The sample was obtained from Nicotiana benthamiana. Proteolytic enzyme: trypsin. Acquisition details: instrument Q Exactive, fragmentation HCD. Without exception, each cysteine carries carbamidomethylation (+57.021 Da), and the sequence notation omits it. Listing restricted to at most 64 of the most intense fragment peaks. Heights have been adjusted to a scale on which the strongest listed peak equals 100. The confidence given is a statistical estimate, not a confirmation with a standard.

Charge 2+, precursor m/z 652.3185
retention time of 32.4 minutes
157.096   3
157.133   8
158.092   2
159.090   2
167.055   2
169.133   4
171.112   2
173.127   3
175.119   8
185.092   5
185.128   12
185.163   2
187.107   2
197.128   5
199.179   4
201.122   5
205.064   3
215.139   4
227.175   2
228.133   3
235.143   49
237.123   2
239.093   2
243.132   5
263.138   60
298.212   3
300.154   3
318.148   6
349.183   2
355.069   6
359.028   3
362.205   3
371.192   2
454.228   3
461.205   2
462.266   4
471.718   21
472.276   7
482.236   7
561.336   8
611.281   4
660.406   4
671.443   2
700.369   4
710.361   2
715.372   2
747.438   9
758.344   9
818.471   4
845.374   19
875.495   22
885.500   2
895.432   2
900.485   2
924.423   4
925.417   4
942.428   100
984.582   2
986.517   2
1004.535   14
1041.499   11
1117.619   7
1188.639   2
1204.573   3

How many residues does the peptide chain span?
A total of 11 residues.

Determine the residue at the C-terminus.
R, arginine.

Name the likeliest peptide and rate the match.
1) VYVPSFESYGR - firm, 99%

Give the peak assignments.
157.096 [int PS-CO], 158.092 [y1-NH3], 169.133 [int VP-CO], 175.119 [y1], 185.092 [int PS], 197.128 [int VP], 235.143 [a2], 263.138 [b2], 362.205 [b3], 461.205 [int PSFE], 471.718 [y8++], 482.236 [y4], 611.281 [y5], 758.344 [y6], 845.374 [y7], 924.423 [y8-H2O], 925.417 [y8-NH3], 942.428 [y8], 1041.499 [y9], 1204.573 [y10]

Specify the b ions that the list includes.
b2 and b3.

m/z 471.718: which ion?
Assignment for m/z 471.718: y8++, i.e. the last 8 residues (PSFESYGR), charge 2+.